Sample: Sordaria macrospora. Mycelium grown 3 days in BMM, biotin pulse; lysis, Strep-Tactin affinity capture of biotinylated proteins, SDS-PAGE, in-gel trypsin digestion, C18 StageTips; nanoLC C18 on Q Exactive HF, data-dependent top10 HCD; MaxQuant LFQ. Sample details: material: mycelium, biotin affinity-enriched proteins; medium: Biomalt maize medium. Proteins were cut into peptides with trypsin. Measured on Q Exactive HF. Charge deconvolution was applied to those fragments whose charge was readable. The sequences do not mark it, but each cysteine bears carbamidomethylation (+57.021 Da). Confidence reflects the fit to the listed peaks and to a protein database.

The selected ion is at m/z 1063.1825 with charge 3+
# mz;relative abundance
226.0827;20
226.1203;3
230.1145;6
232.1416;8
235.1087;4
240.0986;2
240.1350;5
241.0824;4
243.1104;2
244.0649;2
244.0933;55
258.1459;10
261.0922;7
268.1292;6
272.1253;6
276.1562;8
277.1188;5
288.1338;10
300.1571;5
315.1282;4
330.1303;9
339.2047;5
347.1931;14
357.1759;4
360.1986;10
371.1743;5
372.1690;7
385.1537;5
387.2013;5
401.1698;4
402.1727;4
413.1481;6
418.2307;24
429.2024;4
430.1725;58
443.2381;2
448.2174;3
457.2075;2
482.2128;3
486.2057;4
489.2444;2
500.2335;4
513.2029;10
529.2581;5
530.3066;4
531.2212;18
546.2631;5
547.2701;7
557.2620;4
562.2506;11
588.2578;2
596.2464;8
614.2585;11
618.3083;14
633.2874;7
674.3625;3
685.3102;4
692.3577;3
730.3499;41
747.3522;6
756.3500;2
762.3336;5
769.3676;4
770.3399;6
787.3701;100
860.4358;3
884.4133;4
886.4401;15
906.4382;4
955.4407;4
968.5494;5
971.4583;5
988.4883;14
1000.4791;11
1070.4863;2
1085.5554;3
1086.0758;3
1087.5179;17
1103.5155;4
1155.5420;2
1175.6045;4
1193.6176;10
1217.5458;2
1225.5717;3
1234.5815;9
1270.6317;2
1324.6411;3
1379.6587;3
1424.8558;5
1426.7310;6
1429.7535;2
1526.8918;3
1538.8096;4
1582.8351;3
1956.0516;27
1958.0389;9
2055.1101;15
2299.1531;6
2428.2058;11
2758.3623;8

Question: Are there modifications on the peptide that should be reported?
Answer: No, nothing to report.

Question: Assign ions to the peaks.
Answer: 276.1562 is y2 +EK; 347.1931 is y3 +A; 418.2307 is y4 +A; 547.2701 is y5 +E; 618.3083 is y6 +A; 747.3522 is y7 +E; 860.4358 is y8 +I; 988.4883 is y9 +Q; 1103.5155 is y10 +D; 1426.7310 is y13 +PLI; 1582.8351 is y14 +R; 1956.0516 is y17 +PYL; 2055.1101 is y18 +V; 1085.5554 is y19 2+ +D; 2299.1531 is y20 +E; 2428.2058 is y21 +E; 2758.3623 is y24 +TTQ; 244.0933 is b2 +NE; 430.1725 is b3 +W; 531.2212 is b4 +T; 258.1459 is y2-H2O; 529.2581 is y5-H2O; 971.4583 is y9-NH3; 226.0827 is b2-H2O; 413.1481 is b3-NH3; 513.2029 is b4-H2O; 614.2585 is b5-H2O; 1155.5420 is b19-H2O 2+; 402.1727 is a3; 230.1145 is internal-TQ; 272.1253 is internal-AEA; 288.1338 is internal-WT; 330.1303 is internal-EAE; 357.1759 is internal-IDQ; 530.3066 is internal-PYLR

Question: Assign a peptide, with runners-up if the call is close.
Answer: NEWTTQEEDVPYLRPLIDQIEAEAAEK [0.99]

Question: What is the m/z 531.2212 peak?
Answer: Ion b4 is the peak at m/z 531.2212: the first 4 residues (NEWT), charge 1+.

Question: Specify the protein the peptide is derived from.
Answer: Cytochrome b-c1 complex subunit 7 (SMACR_05539, A0A8S9A0W8), residues 86 to 112.

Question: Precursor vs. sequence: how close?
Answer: The calculated m/z equals 1063.1858; accordingly, the error equals -3.1 ppm.

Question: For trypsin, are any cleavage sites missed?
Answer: None present.